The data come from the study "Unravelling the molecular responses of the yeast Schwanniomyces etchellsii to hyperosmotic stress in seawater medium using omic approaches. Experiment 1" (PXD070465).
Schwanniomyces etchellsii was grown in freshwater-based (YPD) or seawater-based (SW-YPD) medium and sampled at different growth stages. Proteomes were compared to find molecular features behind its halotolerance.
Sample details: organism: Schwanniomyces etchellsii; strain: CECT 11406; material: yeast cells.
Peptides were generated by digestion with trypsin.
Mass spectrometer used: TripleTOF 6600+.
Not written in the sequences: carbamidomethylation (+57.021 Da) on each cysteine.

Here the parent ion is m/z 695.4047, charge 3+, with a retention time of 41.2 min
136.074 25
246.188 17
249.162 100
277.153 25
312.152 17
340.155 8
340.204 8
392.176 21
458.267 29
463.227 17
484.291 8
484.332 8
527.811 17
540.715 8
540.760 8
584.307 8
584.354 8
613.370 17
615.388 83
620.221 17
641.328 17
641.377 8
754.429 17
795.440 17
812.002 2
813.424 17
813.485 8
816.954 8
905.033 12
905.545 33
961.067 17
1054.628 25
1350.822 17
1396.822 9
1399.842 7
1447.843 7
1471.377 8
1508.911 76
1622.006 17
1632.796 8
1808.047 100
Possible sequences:
  YIDALIDLLLKQNIPDVK | 0.99
Modified residues: none | Elemental formula: C97H162N22O28 | Calculated monoisotopic mass: 2083.1929 Da | Mass error: -0.3 ppm | Matched intensity: 60% | Cleavages seen: 9 of 17 | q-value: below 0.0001 | Neutral mass: 2083.192 Da
What each peak is:
458.267,y4
1054.628,y9
527.811,y9²⁺
584.354,y10²⁺
1508.911,y13
1622.006,y14
1808.047,y16
961.067,y17²⁺
277.153,b2
392.176,b3
463.227,b4
1399.842,b12
795.440,y7-H2O
249.162,a2
312.152,internal PDV
484.291,internal LKQN
136.074,Y immonium